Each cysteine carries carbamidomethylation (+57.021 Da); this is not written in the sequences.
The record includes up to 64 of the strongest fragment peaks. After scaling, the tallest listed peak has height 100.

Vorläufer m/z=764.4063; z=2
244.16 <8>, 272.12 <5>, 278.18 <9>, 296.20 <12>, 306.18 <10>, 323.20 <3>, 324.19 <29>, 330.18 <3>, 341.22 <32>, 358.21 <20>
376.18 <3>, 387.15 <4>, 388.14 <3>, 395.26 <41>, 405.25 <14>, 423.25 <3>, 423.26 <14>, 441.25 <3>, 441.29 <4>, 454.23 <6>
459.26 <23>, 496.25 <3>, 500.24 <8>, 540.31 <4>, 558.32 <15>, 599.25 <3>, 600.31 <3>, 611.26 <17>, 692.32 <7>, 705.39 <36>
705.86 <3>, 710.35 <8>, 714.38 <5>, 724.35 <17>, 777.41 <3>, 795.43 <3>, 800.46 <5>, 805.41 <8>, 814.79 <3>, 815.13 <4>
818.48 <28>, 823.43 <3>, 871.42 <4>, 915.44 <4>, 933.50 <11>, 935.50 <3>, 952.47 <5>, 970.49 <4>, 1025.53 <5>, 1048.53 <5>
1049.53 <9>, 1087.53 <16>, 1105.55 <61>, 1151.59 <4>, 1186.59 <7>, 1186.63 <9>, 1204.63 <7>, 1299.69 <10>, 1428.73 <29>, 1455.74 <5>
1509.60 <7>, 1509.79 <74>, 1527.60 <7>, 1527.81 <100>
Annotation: y2 (244.16), y3 (358.21), y4 (459.26), y5 (558.32), y6 (705.39), y7 (818.48), y8 (933.50), y9 (1048.53), y10 (1105.55), y11 (1204.63), y13 (1428.73), b3 (324.19), b4 (423.26), b7 (710.35), b8 (823.43), b9 (970.49), y4-H2O (441.25), y5-H2O (540.31), y7-H2O (800.46), y10-H2O (1087.53), y11-H2O (1186.59), y12-H2O (1299.69), y13-H2O 2+ (705.86), b3-H2O (306.18), b4-H2O (405.25), b7-H2O (692.32), b8-H2O (805.41), b9-H2O (952.47), a3 (296.20), a4 (395.26), a8 (795.43), precursor (1527.81), int. VGD (272.12), int. DLF (376.18), int. VGDD (387.15)
Possible peptides:
* VQ[Ammonia-loss]LVGDDLFVTNPK [more likely than not]

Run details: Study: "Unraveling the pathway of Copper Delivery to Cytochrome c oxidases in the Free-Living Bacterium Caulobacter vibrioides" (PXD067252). Sample origin: Caulobacter vibrioides NA1000. Conditions of this sample: strain: NA1000; material: whole cells. enzyme=trypsin. Spectra from timsTOF Pro.